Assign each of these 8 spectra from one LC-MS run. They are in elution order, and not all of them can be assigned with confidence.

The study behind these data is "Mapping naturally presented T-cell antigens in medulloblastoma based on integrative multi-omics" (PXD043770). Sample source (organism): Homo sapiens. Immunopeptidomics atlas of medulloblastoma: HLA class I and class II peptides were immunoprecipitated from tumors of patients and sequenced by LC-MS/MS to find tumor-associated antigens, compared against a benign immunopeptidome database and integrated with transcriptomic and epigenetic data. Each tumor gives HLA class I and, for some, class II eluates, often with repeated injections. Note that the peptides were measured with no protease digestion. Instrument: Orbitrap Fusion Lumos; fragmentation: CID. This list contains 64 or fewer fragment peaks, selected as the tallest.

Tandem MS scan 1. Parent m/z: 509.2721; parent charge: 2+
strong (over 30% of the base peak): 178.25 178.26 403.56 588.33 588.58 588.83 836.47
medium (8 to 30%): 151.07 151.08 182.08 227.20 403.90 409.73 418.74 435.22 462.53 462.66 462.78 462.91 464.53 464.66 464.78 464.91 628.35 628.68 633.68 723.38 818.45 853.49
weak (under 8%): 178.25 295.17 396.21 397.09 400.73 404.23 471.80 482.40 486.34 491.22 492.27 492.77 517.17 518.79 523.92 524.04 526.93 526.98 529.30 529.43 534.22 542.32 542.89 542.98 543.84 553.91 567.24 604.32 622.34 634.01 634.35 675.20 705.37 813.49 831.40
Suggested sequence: NHIASVTLY (strong)
Assignments:
* 182.08 = y1
* 295.17 = y2
* 396.21 = y3
* 409.73 = b8-H2O^2
* 418.74 = b8^2
* 604.32 = b6-H2O
* 622.34 = b6
* 705.37 = b7-H2O
* 723.38 = b7
* 818.45 = b8-H2O
* 836.47 = b8

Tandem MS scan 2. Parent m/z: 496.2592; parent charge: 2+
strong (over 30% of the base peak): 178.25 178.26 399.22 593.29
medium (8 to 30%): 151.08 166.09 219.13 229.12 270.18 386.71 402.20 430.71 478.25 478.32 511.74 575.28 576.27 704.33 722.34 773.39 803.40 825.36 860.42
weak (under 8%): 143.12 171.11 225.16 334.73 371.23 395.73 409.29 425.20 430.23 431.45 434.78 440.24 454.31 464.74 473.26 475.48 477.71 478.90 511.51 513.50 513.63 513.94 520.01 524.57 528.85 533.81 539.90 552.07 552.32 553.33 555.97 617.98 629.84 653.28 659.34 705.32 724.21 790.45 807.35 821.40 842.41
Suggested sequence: AVVEPYNSI (very strong)
Assignments:
* 143.12 = a2
* 171.11 = b2
* 219.13 = y2
* 229.12 = int. VE
* 270.18 = b3
* 371.23 = a4
* 399.22 = b4
* 575.28 = y5-H2O
* 576.27 = y5-NH3
* 593.29 = y5
* 659.34 = b6
* 704.33 = y6-H2O
* 705.32 = y6-NH3
* 722.34 = y6
* 773.39 = b7
* 803.40 = y7-H2O
* 821.40 = y7
* 842.41 = b8-H2O
* 860.42 = b8

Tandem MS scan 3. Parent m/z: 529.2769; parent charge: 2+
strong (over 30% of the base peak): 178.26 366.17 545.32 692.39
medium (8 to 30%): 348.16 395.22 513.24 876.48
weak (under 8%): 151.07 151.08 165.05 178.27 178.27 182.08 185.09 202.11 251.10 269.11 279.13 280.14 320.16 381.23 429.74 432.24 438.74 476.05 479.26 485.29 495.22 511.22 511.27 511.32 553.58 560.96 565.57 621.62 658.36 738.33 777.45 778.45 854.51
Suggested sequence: GRAFIFPSY (very strong)
Assignments:
* 182.08 = y1
* 185.09 = int. PS
* 251.10 = y2-H2O
* 269.11 = y2
* 348.16 = y3-H2O
* 366.17 = y3
* 395.22 = b7^2
* 429.74 = b8-H2O^2
* 432.24 = b4
* 438.74 = b8^2
* 495.22 = y4-H2O
* 513.24 = y4
* 545.32 = b5
* 692.39 = b6
* 876.48 = b8

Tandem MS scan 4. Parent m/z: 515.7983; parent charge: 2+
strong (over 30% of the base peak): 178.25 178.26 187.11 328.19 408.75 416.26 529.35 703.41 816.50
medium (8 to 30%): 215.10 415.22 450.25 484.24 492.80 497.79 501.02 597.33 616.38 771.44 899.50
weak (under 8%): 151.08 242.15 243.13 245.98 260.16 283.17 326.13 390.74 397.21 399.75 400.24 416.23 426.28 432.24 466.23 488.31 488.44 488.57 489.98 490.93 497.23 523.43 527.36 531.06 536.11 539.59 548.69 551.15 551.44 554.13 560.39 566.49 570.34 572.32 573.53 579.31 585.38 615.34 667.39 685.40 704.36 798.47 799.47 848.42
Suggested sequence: DVISSIRQL (very strong)
Assignments:
* 187.11 = a2
* 215.10 = b2
* 242.15 = y2-H2O
* 243.13 = y2-NH3
* 260.16 = y2
* 328.19 = b3
* 397.21 = b4-H2O
* 399.75 = y7-H2O^2
* 408.75 = y7^2
* 415.22 = b4
* 416.26 = y3
* 450.25 = b8^2
* 484.24 = b5-H2O
* 529.35 = y4
* 597.33 = b6-H2O
* 615.34 = b6
* 616.38 = y5
* 685.40 = y6-H2O
* 703.41 = y6
* 771.44 = b7
* 799.47 = y7-NH3
* 816.50 = y7
* 899.50 = b8

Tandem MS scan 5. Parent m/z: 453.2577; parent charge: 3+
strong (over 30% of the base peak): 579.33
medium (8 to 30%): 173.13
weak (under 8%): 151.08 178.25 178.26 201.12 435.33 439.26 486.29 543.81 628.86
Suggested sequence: TVADDRLLRIW (strong)
Assignments:
* 173.13 = a2
* 201.12 = b2
* 486.29 = y7^2
* 543.81 = y8^2
* 579.33 = y9^2
* 628.86 = y10^2

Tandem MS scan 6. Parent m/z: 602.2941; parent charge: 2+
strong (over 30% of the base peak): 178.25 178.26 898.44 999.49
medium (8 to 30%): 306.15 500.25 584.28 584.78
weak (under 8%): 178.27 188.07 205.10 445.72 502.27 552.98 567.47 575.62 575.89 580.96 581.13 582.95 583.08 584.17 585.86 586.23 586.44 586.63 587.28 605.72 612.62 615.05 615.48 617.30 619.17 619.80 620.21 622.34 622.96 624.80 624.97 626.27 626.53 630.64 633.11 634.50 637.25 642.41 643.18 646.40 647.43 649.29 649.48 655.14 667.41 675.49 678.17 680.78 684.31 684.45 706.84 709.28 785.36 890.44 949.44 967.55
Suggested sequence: HVFDANTLTW (strong)
Assignments:
* 205.10 = y1
* 306.15 = y2
* 500.25 = b9^2
* 502.27 = y4-H2O
* 617.30 = y5-NH3
* 684.31 = b6
* 785.36 = b7
* 898.44 = b8
* 949.44 = y8-H2O
* 999.49 = b9

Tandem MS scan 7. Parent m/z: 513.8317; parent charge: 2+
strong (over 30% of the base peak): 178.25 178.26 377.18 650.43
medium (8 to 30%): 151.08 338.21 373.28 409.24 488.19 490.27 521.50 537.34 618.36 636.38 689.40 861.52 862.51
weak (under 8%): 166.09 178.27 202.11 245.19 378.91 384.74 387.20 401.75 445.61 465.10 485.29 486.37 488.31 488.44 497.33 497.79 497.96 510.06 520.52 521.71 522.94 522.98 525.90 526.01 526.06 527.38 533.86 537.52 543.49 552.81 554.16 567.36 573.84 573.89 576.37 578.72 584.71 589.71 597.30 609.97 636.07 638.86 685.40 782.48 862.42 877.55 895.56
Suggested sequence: LLANEIKLL (weak); or LAIQDLKLL (very weak); or EVIAQIKLL (very weak)
More than one peptide fits the precursor and some of the fragments.
Assignments under the best match:
* 245.19 = y2
* 373.28 = y3
* 486.37 = y4
* 636.38 = b6-H2O
* 782.48 = b7
* 877.55 = b8-H2O
* 895.56 = b8

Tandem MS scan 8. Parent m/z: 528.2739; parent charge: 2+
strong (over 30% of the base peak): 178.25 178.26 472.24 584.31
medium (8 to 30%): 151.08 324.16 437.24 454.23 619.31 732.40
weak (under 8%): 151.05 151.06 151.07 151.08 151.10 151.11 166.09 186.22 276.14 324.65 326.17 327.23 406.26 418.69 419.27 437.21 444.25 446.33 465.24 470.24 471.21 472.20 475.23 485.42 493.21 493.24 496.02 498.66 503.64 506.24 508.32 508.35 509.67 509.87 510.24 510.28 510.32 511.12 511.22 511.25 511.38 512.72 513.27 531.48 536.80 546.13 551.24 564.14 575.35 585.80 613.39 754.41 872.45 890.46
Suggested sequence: DSVGLFLSAF (very strong)
Assignments:
* 166.09 = y1
* 324.16 = y3
* 437.24 = y4
* 444.25 = a5
* 454.23 = b5-H2O
* 472.24 = b5
* 584.31 = y5
* 619.31 = b6
* 732.40 = b7
* 754.41 = y7
* 872.45 = b9-H2O
* 890.46 = b9